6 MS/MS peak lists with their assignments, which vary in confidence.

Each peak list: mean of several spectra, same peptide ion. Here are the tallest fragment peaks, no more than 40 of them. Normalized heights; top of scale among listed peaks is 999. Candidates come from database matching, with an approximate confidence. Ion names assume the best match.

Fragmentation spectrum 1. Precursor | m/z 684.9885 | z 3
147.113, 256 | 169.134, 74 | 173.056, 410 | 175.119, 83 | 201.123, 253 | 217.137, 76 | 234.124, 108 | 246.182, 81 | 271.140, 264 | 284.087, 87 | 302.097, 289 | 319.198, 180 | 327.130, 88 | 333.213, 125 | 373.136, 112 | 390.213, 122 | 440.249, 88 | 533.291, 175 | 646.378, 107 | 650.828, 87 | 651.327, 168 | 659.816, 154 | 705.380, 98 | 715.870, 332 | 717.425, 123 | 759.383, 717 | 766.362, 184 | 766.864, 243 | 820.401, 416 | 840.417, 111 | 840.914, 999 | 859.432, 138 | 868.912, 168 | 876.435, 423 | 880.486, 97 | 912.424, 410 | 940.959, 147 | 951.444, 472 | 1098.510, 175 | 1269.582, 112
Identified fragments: 840.91 y15^2+, 759.38 y14^2+, 876.44 y16^2+, 173.06 b2, 715.87 y13^2+, 302.10 b3, 147.11 y1, 533.29 y5, 940.96 y17^2+, 333.21 y3, 373.14 b4, 646.38 y6, 880.49 y8, 327.13 internal-YY, 284.09 b3-H2O, 246.18 y2
Likeliest peptide: GDEAYSGSRSYYALAESVK
Probability correct: 99%
Mods: none
Formula: C89H133N23O33
Cleavages seen: 11 of 18
Stretches of unproven order: G1-D2, G7-Y11, Y12-A13, A15-E16

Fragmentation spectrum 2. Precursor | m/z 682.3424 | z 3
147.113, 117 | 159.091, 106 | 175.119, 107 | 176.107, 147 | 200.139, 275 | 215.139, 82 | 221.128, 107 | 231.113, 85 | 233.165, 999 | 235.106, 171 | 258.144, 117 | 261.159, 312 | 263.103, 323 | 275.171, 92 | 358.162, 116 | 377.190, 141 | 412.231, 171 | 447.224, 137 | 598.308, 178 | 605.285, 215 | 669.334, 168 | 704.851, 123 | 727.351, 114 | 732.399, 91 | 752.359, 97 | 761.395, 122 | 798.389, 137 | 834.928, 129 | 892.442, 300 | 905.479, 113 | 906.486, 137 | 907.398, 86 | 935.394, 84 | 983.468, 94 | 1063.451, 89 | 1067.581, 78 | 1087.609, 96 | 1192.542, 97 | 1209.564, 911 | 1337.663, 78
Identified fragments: 233.17 a2, 261.16 b2, 598.31 y4, 412.23 y3, 798.39 y6, 447.22 internal-DFLA, 147.11 y1, 258.14 y2-NH3, 727.35 y5, 159.09 W immonium, 1192.54 y10-H2O, 275.17 y2
Likeliest peptide: FLDFLAKPEN[+0.9840]AAEWHQK
Probability correct: 90%
Mods: deamidation on N10
Formula: C96H137N23O27
Cleavages seen: 7 of 16
Stretches of unproven order: F1-L2, D3-A11

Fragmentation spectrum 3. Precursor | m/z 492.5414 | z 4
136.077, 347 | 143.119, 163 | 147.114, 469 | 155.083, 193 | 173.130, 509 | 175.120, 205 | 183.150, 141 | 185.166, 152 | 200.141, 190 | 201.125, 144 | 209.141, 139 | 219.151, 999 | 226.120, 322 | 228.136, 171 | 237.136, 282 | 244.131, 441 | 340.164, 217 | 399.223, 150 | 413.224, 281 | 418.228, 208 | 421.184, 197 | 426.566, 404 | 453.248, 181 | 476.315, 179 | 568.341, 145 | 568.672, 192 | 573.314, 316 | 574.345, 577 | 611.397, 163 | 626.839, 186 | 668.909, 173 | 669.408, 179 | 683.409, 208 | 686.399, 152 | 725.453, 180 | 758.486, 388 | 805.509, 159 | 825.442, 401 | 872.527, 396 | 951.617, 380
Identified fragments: 219.15 a2, 574.35 y16^3+, 147.11 y1, 951.62 y8, 725.45 y13^2+, 476.32 y8^2+, 669.41 y12^2+ isotope, 668.91 y12^2+, 611.40 y11^2+
Likeliest peptide: FVN[+0.9840]GVLDKAAPVIRPNKK
Probability correct: 90%
Mods: deamidation on N3
Formula: C90H151N25O24
Cleavages seen: 6 of 17
Stretches of unproven order: F1-V2, N3-V5, K8-A10, P11-K17

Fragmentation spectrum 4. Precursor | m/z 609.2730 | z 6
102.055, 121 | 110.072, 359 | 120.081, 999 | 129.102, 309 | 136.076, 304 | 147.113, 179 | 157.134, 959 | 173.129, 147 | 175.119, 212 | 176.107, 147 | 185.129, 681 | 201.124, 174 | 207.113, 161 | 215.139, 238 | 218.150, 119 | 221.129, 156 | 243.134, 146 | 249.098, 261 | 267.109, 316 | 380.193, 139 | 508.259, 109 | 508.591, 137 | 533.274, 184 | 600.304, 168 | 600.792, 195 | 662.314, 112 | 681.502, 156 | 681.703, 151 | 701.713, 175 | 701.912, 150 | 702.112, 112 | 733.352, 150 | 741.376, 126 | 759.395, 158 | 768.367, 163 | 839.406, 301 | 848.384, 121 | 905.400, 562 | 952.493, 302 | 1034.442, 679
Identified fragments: 120.08 F immonium, 905.40 y16^2+, 110.07 H immonium, 136.08 Y immonium, 839.41 y15-NH3^2+, 175.12 y1, 221.13 a2, 380.19 internal-HIE, 508.59 y13^3+, 102.06 E immonium
Likeliest peptide: FTDIFHGADGDDHIEGNDGNDRLYGDKGN[+0.9840]DTLR
Probability correct: 20%
Other contenders: FTDIFHGADGDDHIEGNDGN[+0.9840]DRLYGDKGNDTLR [20%]; FTDIFHGADGDDHIEGN[+0.9840]DGNDRLYGDKGNDTLR [15%]

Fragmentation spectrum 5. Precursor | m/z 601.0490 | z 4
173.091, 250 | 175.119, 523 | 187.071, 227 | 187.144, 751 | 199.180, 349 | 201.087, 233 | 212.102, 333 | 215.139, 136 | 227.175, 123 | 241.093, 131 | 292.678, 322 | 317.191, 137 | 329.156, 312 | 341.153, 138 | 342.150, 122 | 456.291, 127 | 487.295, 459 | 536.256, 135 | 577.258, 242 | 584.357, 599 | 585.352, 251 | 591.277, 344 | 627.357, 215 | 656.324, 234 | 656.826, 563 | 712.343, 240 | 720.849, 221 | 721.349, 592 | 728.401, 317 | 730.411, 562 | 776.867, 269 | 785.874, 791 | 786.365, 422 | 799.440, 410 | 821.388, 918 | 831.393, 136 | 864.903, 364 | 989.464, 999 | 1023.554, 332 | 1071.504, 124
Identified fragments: 175.12 y1, 487.30 y5, 1023.55 y10, 292.68 y6^2+, 577.26 b5, 317.19 y3
Likeliest peptide: FTDNVNQTQSDKPVENPGIAAR
Probability correct: 90%
Mods: none
Formula: C101H161N31O37
Cleavages seen: 6 of 21
Stretches of unproven order: F1-V5, N6-K12, P13-N16, G18-I19

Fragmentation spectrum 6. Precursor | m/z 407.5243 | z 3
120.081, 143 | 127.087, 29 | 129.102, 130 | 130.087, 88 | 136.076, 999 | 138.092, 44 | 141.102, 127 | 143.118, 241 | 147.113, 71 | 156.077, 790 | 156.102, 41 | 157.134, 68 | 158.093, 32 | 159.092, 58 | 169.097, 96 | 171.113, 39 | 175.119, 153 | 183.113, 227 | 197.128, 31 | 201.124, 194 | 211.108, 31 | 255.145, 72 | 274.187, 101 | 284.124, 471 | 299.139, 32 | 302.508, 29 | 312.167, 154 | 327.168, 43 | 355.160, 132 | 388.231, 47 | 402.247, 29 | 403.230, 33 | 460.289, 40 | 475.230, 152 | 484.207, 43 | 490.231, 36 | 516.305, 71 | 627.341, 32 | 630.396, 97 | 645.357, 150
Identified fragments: 136.08 Y immonium, 156.08 y1, 284.12 internal-PAD, 201.12 a2, 312.17 y3, 475.23 y4, 355.16 internal-PADA, 141.10 internal-PA-CO, 169.10 internal-PA, 255.15 y2, 299.14 y8^3+, 197.13 internal-VP, 211.11 b2-H2O
Likeliest peptide: EVPADAYYGVH
Probability correct: 99%
Mods: none
Formula: C56H77N13O18
Cleavages seen: 5 of 10
Stretches of unproven order: E1-P3, A4-Y7

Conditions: The sample was obtained from Escherichia coli. MS2 fragmentation method: HCD.